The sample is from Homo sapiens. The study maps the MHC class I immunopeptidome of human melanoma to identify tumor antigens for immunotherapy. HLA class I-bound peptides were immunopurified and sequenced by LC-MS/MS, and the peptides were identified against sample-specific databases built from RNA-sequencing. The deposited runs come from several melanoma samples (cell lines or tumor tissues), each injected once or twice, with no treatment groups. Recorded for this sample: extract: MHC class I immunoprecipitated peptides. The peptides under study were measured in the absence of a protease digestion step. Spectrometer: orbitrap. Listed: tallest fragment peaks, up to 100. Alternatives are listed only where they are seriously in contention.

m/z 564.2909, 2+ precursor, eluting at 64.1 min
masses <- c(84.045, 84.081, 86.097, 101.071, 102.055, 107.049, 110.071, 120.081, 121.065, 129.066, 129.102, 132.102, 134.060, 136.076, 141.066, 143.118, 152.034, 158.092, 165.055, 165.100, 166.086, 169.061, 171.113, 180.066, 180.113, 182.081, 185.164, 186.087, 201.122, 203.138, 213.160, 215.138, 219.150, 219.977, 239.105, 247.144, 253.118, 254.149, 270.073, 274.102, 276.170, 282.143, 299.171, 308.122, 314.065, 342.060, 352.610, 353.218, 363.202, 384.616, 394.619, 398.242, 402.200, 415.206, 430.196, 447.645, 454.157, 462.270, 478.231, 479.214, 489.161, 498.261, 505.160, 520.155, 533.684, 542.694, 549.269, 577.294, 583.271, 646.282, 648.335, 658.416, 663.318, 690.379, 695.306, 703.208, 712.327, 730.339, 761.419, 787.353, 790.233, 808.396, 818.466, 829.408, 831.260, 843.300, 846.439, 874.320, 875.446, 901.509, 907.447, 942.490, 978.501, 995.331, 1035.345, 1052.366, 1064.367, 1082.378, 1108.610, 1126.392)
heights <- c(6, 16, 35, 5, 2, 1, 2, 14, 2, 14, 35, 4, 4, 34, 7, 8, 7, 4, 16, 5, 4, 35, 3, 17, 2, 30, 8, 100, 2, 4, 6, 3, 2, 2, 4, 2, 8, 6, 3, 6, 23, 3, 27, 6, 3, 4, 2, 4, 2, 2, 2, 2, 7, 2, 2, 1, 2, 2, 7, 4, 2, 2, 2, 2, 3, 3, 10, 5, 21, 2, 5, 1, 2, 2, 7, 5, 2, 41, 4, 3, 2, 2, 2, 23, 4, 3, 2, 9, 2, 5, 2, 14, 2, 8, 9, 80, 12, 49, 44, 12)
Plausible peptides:
1. GQLVFKSDAY	0.98
Modifications: none | Monoisotopic mass: 1126.5659 Da | Mass error: +1.2 ppm | Backbone bonds with an ion: 6 of 9 | Protein match: Poly [ADP-ribose] polymerase 1 (PARP1, P09874) | Location: 300-309 | Residues whose order the peaks leave open: G1-Q2, K6-D8
Fragment annotation:
- b2, 186.09
- y6, 730.34
- immonium L/I, 86.10
- b2-NH3, 169.06
- immonium Y, 136.08
- y1, 182.08
- b3, 299.17
- y7, 829.41
- int(FK), 276.17
- y5, 583.27
- immonium K-NH3, 84.08
- y8, 942.49
- immonium F, 120.08
- int(LV-CO), 185.16
- y2, 253.12
- int(KSDA), 402.20
- int(FKSD), 478.23
- immonium Q-NH3, 84.05
- int(LV), 213.16
- int(SDA), 274.10
- immonium Q, 101.07
- a2, 158.09
- b3-NH3, 282.14
- b4, 398.24
- y7++, 415.21
- y6-H2O, 712.33
- int(FKS), 363.20
- int(VFKS), 462.27
- int(VF), 247.14
- int(VF-CO), 219.15